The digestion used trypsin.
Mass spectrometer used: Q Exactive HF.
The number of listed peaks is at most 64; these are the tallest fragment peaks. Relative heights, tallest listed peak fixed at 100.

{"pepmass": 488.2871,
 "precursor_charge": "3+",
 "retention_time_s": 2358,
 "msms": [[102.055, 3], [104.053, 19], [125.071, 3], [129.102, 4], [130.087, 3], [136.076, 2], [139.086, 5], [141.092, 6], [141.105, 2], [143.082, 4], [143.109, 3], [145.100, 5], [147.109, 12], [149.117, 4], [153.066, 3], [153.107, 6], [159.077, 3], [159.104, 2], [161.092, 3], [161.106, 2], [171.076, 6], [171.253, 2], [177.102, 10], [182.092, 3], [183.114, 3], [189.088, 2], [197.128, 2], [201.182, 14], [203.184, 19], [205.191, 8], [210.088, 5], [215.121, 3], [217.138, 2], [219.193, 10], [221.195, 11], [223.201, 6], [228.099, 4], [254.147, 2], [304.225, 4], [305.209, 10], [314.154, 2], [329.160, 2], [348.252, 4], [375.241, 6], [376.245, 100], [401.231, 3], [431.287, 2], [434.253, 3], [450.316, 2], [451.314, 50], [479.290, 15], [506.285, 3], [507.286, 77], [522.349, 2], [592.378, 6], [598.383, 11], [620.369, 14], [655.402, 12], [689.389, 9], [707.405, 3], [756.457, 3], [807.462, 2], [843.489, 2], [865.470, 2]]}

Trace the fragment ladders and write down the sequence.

The uncharged mass of the precursor at m/z 488.2871 (3+) is 1461.839 Da.

y-ion ladder, read starting at the C-terminus, from H2O plus a proton (19.018):
y1 451.314: +432.296 = K(+304.21)
y2 598.383: +147.069 = F
y3 655.402: +57.019 = G
y4 756.457: +101.055 = T
y5 843.489: +87.032 = S
Interval from the last y ion to the full peptide (MH+): 619.36 = a gap, left open

The b ions, taken from the N-terminus, build up from a proton (1.007):
b1 376.245: +375.238 = A with the terminal +304.21
b2 507.286: +131.041 = M
b3 620.369: +113.083 = L/I
b4 707.405: +87.036 = S
b6 865.470: +158.065 = a gap consistent with A + S, or G + T
Final b -> MH+ less water: 579.37 = a gap consistent with F + K(+304.21)

Matched peptide: [iTRAQ8plex]-AMLSTGFK[iTRAQ8plex]. Calculated mass: 1461.847 Da. Telling L from I takes more than these masses.

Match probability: 0.99
Peak assignments:
- y1 +K[iTRAQ8plex], 451.314
- y2 +F, 598.383
- y3 +G, 655.402
- y4 +T, 756.457
- y5 +S, 843.489
- b1 +[iTRAQ8plex]-A, 376.245
- b2 +M, 507.286
- b3 +L, 620.369
- b4 +S, 707.405
- b6 +TG, 865.470
- b4-H2O, 689.389
- a1, 348.252
- a2, 479.290
- a3, 592.378
- internal TG, 159.077
- immonium M, 104.053
- intact tag, 305.209